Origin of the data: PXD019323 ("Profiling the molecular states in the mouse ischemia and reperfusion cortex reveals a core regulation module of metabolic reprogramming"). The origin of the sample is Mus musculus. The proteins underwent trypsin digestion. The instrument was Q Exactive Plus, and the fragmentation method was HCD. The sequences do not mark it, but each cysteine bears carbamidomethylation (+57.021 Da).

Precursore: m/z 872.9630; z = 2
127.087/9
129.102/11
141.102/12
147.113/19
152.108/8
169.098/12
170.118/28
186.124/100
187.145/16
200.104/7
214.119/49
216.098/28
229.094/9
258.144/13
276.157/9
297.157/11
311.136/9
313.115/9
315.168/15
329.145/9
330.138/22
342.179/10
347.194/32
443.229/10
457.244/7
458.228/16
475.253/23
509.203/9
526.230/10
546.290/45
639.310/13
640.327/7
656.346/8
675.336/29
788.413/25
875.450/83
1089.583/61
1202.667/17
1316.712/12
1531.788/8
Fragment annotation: y1-H2O = 129.102, y1 = 147.113, a2 = 186.124, int AQ = 200.104, b2 = 214.119, int TN = 216.098, int NN = 229.094, y2-H2O = 258.144, y2 = 276.157, b3-H2O = 297.157, int EAQ-H2O = 311.136, b3 = 315.168, int EAQ = 329.145, int NNL = 342.179, y3 = 347.194, int TNNL = 443.229, y4-H2O = 457.244, y4-NH3 = 458.228, y4 = 475.253, b5-NH3 = 526.230, y5 = 546.290, b6-NH3 = 639.310, y6 = 675.336, y7 = 788.413, y8 = 875.450, y9 = 1089.583, y10 = 1202.667, y11 = 1316.712
Best hit: NVTNNLK(+86.04)SLEAQAEK
Assignment confidence: good
Mods: hydroxyisobutyrylation on K7
Chemical formula: C73H125N21O28
Precursor error: +6.4 ppm
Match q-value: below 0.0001
Protein's organism: Mus musculus
Neutral mass: 1743.911 Da
Order not shown by the fragments: N1-V2